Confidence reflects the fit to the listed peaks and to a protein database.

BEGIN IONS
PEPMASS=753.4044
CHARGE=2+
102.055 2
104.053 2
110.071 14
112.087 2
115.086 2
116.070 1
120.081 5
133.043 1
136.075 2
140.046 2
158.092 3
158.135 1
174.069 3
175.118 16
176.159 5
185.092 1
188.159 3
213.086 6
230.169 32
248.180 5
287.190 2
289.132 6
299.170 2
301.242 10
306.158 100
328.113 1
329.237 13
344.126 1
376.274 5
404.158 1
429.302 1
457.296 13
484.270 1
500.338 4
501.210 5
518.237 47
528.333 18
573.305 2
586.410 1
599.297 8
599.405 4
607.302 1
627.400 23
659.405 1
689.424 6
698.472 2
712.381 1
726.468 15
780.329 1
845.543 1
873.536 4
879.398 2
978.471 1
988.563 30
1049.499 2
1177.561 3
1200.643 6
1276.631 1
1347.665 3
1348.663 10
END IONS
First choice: [+229.1629]-VQAVVFDPDMR (0.99)
Calculated monoisotopic mass: 1504.7911 Da | Error: +2.1 ppm | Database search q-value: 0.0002 | Taxon: Nematostella vectensis
What each peak is: 104.053 -> immonium M | 112.087 -> immonium R-NH3 | 120.081 -> immonium F | 158.092 -> y1-NH3 | 175.118 -> y1 | 185.092 -> internal-DP-CO | 213.086 -> internal-DP | 230.169 -> whole tag | 289.132 -> y2-NH3 | 299.170 -> internal-QAV | 301.242 -> a1 | 306.158 -> y2 | 328.113 -> internal-DPD | 329.237 -> b1 | 344.126 -> internal-PDM | 404.158 -> y3-NH3 | 429.302 -> a2 | 457.296 -> b2 | 500.338 -> a3 | 501.210 -> y4-NH3 | 518.237 -> y4 | 528.333 -> b3 | 599.405 -> a4 | 627.400 -> b4 | 698.472 -> a5 | 726.468 -> b5 | 780.329 -> y6 | 845.543 -> a6 | 873.536 -> b6 | 879.398 -> y7 | 978.471 -> y8 | 988.563 -> b7 | 1049.499 -> y9 | 1177.561 -> y10 | 1200.643 -> b9

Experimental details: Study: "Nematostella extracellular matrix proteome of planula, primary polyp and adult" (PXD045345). Taxonomy: Nematostella vectensis. The sample: material: decellularized mesoglea (extracellular matrix). Digestion protease: trypsin. Acquisition instrument: Q Exactive.